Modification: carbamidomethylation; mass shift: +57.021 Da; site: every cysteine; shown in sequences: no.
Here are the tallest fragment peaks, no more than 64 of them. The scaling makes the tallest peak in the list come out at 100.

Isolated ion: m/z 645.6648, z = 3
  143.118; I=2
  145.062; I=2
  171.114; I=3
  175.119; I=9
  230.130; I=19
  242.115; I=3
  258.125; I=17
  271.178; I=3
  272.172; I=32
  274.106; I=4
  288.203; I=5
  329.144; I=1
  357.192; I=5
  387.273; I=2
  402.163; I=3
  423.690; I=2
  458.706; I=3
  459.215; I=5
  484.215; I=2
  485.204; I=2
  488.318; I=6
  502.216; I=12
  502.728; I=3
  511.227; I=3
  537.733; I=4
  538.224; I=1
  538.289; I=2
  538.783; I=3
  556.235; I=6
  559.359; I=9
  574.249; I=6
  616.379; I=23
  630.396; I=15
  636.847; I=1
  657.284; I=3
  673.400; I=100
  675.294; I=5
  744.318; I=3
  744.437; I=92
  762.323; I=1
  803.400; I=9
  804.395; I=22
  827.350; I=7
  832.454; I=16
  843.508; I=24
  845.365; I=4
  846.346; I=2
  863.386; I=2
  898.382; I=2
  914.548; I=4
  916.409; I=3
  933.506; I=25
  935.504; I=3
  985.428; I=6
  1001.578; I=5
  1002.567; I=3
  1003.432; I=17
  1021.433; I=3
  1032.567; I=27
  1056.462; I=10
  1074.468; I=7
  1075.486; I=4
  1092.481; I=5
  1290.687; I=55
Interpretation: SGEQTATSTASAVAGGATVLR (very high)
Modifications: none; Chemical formula: C78H135N25O32; Calculated monoisotopic mass: 1933.9705 Da; Explained intensity: 53%; Cleavages seen: 18 of 20; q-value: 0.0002; From protein: Host cell factor 1 (LOC113499867, A0A7E5W6G8); Location: 698-718; Protein's organism: Trichoplusia ni; Precursor neutral mass: 1933.973 Da; Stretches of unproven order: S1-G2, T5-A6
Peaks accounted for: {"143.118": "internal-AV-CO", "145.062": "b2", "171.114": "internal-AV", "175.119": "y1", "271.178": "y2-NH3", "274.106": "b3", "288.203": "y2", "387.273": "y3", "402.163": "b4", "485.204": "b5-H2O", "488.318": "y4", "556.235": "b6-H2O", "559.359": "y5", "574.249": "b6", "616.379": "y6", "657.284": "b7-H2O", "673.400": "y7", "675.294": "b7", "744.318": "b8-H2O", "744.437": "y8", "762.323": "b8", "843.508": "y9", "845.365": "b9-H2O", "846.346": "b9-NH3", "863.386": "b9", "914.548": "y10", "916.409": "b10-H2O", "1001.578": "y11", "1003.432": "b11-H2O", "1021.433": "b11", "1074.468": "b12-H2O", "1092.481": "b12"}

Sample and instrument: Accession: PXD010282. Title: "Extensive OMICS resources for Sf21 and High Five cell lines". Organisms in this study: Spodoptera frugiperda and Trichoplusia ni. Proteins were proteolysed with trypsin. Processing: isotope clusters collapsed and converted to charge 1; other peaks left as measured.